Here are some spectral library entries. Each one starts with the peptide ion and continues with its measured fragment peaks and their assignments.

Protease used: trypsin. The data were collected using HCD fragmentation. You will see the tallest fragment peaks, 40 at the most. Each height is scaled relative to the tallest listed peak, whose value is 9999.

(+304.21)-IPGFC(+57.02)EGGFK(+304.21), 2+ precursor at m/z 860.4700
BEGIN PEAKS
ion at 110.072, 2776
ion at 120.081, 662 "imm(F)"
ion at 155.082, 679 "internal PG"
ion at 175.119, 1274
ion at 230.170, 3119
ion at 232.177, 654
ion at 233.181, 1035
ion at 248.194, 563
ion at 304.231, 595
ion at 305.215, 5327 "tag ion"
ion at 321.210, 1407
ion at 323.225, 2569
ion at 374.215, 972
ion at 388.288, 1064
ion at 390.304, 5772 "a1"
ion at 418.299, 9999 "b1"
ion at 419.258, 545
ion at 449.305, 503
ion at 451.320, 5729 "y1"
ion at 548.373, 1180
ion at 555.358, 994
ion at 564.404, 1958
ion at 598.389, 655 "y2"
ion at 651.826, 718 "y9++"
ion at 655.412, 913 "y3"
ion at 670.452, 579
ion at 677.490, 1041
ion at 712.433, 2183 "y4"
ion at 719.439, 1013 "b4"
ion at 841.478, 683 "y5"
ion at 1001.504, 875 "y6"
ion at 1073.482, 480
ion at 1142.510, 599
ion at 1145.521, 638
ion at 1146.527, 974
ion at 1205.600, 602 "y8"
ion at 1302.648, 6544 "y9"
ion at 1559.803, 600
ion at 1562.819, 625
ion at 1563.821, 1309
END PEAKS
How sure: 0.90

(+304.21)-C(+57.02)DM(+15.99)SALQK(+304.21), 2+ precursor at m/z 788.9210
BEGIN PEAKS
ion at 110.072, 2531
ion at 175.119, 1053
ion at 179.170, 672
ion at 230.171, 3316
ion at 232.177, 850
ion at 233.181, 1969
ion at 305.214, 2711 "tag ion"
ion at 323.225, 2454
ion at 388.288, 900
ion at 406.262, 943
ion at 451.320, 5757 "y1"
ion at 465.245, 1007 "b1"
ion at 550.389, 1609
ion at 552.278, 1322 "a2"
ion at 579.379, 1672 "y2"
ion at 580.272, 2724 "b2"
ion at 665.416, 1023
ion at 692.463, 1302 "y3"
ion at 740.383, 1611
ion at 749.391, 1396
ion at 755.390, 1294
ion at 756.921, 1185 "precursor-CH4SO++"
ion at 757.422, 9999
ion at 763.499, 896 "y4"
ion at 821.378, 1319 "b5-CH4SO"
ion at 838.427, 923
ion at 851.531, 715
ion at 902.432, 795
ion at 933.569, 683 "y6-CH4SO"
ion at 934.464, 873 "b6-CH4SO"
ion at 934.574, 1026
ion at 935.465, 1206
ion at 1063.524, 1155
ion at 1352.700, 2294
ion at 1353.702, 4207
ion at 1356.714, 2246
ion at 1357.718, 2950
ion at 1417.700, 1227
ion at 1420.711, 820
ion at 1421.719, 931
END PEAKS
How sure: 0.99

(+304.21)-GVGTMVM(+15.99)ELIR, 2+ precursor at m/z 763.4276
BEGIN PEAKS
ion at 110.072, 546
ion at 120.081, 585
ion at 158.092, 399 "y1-NH3"
ion at 175.119, 2456 "y1"
ion at 183.150, 560
ion at 211.144, 592
ion at 230.170, 1481
ion at 233.180, 402
ion at 305.214, 1080 "tag ion"
ion at 323.226, 798
ion at 342.212, 393
ion at 362.236, 491 "b1"
ion at 401.287, 601 "y3"
ion at 418.297, 439
ion at 419.260, 728
ion at 425.244, 398
ion at 433.310, 483 "a2"
ion at 451.321, 1705
ion at 461.305, 490 "b2"
ion at 532.340, 369
ion at 564.404, 584
ion at 619.371, 453 "b4"
ion at 645.423, 544
ion at 688.408, 662
ion at 731.425, 9999 "precursor-CH4SO++"
ion at 750.415, 948 "b5"
ion at 755.912, 512
ion at 821.488, 802 "a6"
ion at 849.483, 611 "b6"
ion at 1001.548, 610 "y9-CH4SO"
ion at 1061.553, 399
ion at 1067.539, 628
ion at 1157.624, 477
ion at 1232.684, 498
ion at 1287.690, 372
ion at 1300.704, 1393
ion at 1301.706, 2685
ion at 1304.718, 2424
ion at 1305.721, 4521
ion at 1369.710, 703
END PEAKS
How sure: 0.99